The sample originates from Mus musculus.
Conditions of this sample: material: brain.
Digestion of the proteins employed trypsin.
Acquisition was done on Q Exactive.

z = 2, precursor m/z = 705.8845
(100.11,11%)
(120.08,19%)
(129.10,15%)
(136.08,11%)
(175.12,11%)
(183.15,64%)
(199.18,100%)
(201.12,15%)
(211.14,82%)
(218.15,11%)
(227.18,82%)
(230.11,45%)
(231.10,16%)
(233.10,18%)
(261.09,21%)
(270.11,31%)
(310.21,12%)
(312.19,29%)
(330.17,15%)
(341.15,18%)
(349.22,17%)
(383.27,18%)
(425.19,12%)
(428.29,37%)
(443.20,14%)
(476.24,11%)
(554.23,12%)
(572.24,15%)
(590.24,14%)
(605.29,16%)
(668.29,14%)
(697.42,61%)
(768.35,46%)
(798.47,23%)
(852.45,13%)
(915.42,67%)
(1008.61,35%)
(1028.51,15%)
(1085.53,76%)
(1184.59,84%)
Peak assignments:
199.18,a2
1184.59,y10
227.18,b2
1085.53,y9
915.42,y7
768.35,y6
120.08,immonium F
383.27,b4
231.10,int(ET)
605.29,y5
1028.51,y8
136.08,immonium Y
175.12,y1
476.24,y4
ID: IIVGLFYETEAR, 99%
Mods: none
Calculated monoisotopic mass: 1409.7555 Da
Error: -0.7 ppm
Share of listed intensity explained: 47%
Backbone bonds with an ion: 8 of 11
Protein: Gamma-aminobutyric acid type B receptor subunit 1 (Gabbr1, Q9WV18)
Species: Mus musculus
Neutral mass: 1409.754 Da
Order taken from the database: T9-A11